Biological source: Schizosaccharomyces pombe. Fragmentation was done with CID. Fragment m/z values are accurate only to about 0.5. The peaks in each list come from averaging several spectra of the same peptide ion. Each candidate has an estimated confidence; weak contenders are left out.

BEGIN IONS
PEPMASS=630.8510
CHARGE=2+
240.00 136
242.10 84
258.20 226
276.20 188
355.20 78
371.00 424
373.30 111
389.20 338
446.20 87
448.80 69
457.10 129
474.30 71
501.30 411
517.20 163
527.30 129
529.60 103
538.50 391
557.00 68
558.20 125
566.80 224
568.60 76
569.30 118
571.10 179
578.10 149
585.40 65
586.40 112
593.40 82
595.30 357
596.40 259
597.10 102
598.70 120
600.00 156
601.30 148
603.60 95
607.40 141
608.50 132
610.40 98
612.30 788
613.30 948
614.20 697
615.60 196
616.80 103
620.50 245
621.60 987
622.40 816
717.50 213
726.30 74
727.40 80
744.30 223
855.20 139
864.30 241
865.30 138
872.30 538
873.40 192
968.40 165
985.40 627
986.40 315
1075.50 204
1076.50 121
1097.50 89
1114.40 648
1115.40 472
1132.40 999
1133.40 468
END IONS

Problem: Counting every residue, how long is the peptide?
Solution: Length: 11 residues.

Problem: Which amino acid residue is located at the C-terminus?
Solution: Lysine (K)

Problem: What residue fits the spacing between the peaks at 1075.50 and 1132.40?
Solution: The residue mass of glycine (G) is 57.02, which matches the gap of 56.90.

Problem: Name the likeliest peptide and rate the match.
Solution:
1. KGPNFSLQIEK | 99%

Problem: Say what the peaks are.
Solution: 276.20 y2, 389.20 y3, 517.20 y4, 538.50 y9²⁺, 566.80 y10²⁺, 621.60 prec-H2O²⁺, 717.50 y6, 726.30 b7-H2O, 744.30 b7, 864.30 y7, 865.30 y7 M+1, 872.30 b8, 873.40 b8 M+1, 968.40 b9-NH3, 985.40 b9, 986.40 b9 M+1, 1075.50 y9, 1076.50 y9 M+1, 1097.50 b10-NH3, 1114.40 b10, 1115.40 b10 M+1, 1132.40 y10, 1133.40 y10 M+1

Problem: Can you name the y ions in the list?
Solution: y2, y3, y4, y6, y7, y9 and y10.

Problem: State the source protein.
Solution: Phenylalanine--tRNA ligase alpha subunit (frs2, O42870), residues 176 to 186.